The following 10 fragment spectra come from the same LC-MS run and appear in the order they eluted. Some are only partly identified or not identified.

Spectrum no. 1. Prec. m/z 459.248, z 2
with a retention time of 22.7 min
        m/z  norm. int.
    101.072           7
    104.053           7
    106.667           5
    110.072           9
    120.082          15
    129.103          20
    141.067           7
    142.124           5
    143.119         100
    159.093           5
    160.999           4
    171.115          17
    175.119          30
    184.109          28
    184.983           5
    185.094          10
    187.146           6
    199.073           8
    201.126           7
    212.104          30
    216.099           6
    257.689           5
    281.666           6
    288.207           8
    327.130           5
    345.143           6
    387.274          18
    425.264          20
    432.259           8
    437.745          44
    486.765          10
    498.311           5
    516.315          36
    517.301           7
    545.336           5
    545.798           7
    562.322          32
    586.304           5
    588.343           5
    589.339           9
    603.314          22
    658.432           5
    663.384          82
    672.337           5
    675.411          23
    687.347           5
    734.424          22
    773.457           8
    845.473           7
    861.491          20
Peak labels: no ion series assigned
Peptide: unknown
Neutral mass: 916.481 Da

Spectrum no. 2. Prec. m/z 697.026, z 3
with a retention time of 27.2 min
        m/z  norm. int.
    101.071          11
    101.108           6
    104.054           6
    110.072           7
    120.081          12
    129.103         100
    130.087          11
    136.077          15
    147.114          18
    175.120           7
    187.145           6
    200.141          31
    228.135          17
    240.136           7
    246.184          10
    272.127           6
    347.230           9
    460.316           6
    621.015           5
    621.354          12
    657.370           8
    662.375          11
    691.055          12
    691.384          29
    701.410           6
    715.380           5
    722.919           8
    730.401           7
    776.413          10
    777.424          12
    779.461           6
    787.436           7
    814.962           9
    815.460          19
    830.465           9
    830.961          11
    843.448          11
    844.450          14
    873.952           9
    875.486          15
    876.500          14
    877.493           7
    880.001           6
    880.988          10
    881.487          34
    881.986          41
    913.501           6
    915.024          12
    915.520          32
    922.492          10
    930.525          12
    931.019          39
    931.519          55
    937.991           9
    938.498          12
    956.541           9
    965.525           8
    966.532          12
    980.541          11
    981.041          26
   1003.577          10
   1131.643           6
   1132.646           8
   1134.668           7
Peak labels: 129.103 is y1-H2O+, 147.114 is y1+, 136.077 is immonium Y, 120.081 is immonium F, 130.087 is y1-NH3+, 101.071 is immonium Q, 246.184 is y2+, 830.465 is b7-H2O+, 104.054 is immonium M, 701.410 is b6+, 101.108 is immonium K
Peptide: RVGFLQFMKGSQDYGEVK
Reliability: 55%
Runners-up: other [45%]
Neutral mass: 2088.056 Da

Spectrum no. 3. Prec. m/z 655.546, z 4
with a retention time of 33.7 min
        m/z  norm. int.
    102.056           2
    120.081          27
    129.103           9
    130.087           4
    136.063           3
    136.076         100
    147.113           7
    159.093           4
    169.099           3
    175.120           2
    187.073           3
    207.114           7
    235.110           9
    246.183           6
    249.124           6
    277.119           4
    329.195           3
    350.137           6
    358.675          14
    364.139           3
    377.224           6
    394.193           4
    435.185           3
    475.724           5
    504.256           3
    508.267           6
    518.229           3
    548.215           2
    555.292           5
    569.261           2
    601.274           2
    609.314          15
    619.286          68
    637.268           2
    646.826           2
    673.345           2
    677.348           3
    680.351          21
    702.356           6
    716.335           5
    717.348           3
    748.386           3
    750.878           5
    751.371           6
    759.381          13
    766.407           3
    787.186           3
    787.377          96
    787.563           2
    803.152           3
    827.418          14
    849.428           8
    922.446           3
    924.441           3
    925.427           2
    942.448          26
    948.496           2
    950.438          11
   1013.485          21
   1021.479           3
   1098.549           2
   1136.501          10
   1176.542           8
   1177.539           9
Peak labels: no ion series assigned
Peptide: unassigned
Neutral mass: 2618.155 Da
Some peaks fit a peptide that may have been co-isolated: RFEADPAYADFATMMVK [z=3] - 147.113 is y1+, 246.183 is y2+, 377.224 is y3+, 504.256 is b4+, 609.314 is y5+, 619.286 is b5+, 680.351 is y6+, 716.335 is b6+, 787.377 is b7+, 827.418 is y7+, 942.448 is y8+, 950.438 is b8+, 1013.485 is y9+, 1021.479 is b9+, 1136.501 is b10+, 1176.542 is y10+

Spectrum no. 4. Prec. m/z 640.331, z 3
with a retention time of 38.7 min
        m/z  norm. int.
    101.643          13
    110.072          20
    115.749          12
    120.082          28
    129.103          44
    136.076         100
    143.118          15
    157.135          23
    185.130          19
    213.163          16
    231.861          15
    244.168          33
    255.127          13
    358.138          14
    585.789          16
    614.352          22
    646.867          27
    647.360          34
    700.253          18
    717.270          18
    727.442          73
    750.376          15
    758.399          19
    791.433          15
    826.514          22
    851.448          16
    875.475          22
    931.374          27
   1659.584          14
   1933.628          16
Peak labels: no ion series assigned
Peptide: none found
Neutral mass: 1917.971 Da

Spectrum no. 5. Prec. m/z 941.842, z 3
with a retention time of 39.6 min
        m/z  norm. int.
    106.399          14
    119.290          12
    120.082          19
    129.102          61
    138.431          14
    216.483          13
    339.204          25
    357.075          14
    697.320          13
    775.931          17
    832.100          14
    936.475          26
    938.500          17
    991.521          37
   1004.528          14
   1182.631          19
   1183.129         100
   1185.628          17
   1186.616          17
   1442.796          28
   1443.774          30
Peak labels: no ion series assigned
Peptide: unidentified
Neutral mass: 2822.504 Da

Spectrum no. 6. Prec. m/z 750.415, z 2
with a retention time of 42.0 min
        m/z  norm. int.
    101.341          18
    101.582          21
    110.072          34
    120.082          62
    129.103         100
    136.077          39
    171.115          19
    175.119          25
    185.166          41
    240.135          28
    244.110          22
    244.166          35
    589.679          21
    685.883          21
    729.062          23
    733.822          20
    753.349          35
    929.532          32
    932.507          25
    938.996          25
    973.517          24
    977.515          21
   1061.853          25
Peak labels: no ion series assigned
Peptide: unassigned
Neutral mass: 1498.815 Da

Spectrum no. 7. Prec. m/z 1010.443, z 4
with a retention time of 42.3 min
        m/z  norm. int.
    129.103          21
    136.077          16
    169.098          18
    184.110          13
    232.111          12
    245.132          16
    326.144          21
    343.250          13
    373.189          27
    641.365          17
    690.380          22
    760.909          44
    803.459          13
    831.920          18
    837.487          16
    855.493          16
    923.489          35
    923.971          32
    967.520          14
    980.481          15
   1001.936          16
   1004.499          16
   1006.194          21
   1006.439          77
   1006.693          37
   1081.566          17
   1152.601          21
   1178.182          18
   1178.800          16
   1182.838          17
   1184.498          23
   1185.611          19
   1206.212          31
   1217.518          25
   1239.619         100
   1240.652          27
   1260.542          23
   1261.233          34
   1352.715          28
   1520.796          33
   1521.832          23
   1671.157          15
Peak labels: no ion series assigned
Peptide: none found
Neutral mass: 4037.743 Da
Some peaks fit a peptide that may have been co-isolated: GGKVDALTITDNPGGNPAISADYLGMEILK [z=3] - 641.365 is b7+, 855.493 is b9+, 1081.566 is y9+, 1152.601 is y10+, 1185.611 is b12+, 1352.715 is y12+, 1520.796 is y14+

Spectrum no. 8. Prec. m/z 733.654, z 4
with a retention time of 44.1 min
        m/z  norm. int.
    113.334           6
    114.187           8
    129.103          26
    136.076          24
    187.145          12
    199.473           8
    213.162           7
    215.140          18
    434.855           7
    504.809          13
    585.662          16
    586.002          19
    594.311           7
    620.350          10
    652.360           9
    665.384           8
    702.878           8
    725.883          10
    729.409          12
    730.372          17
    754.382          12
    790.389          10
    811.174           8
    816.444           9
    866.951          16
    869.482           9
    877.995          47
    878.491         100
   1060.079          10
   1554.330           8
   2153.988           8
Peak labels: no ion series assigned
Peptide: unidentified
Neutral mass: 2930.587 Da

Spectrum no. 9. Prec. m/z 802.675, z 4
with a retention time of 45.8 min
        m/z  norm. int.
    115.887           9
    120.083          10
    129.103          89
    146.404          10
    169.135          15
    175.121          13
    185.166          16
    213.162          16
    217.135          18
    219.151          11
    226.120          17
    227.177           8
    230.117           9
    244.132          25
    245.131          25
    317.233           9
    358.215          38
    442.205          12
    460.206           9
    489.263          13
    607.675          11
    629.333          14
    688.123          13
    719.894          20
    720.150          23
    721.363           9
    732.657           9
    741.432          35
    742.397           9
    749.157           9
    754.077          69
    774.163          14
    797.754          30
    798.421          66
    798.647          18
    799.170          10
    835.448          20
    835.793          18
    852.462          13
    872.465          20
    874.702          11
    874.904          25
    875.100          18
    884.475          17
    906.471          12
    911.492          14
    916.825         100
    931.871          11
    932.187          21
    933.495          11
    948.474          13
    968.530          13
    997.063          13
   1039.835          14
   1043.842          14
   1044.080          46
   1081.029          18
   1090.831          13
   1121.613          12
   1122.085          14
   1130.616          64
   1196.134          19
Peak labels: no ion series assigned
Peptide: unknown
Neutral mass: 3206.671 Da

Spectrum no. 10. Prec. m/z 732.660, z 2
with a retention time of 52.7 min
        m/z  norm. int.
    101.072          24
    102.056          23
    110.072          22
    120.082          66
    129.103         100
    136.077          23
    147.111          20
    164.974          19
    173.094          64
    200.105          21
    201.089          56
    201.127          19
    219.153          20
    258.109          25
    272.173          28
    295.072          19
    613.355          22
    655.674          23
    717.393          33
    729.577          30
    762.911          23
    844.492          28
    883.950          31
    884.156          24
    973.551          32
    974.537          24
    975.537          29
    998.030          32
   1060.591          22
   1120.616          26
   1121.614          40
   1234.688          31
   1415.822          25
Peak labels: no ion series assigned
Peptide: not identified
Neutral mass: 1463.305 Da

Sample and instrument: Taxonomy: Acididesulfobacillus acetoxydans. Sample details: strain: DSM 29876; material: cells; medium: anoxic basal medium with glycerol and yeast extract; time: mid-exponential phase; treatment: sulfate as electron acceptor (20 mM sulfate). Enzyme used for proteolysis: trypsin. Fragmentation by HCD; spectra measured on Orbitrap Exploris 480.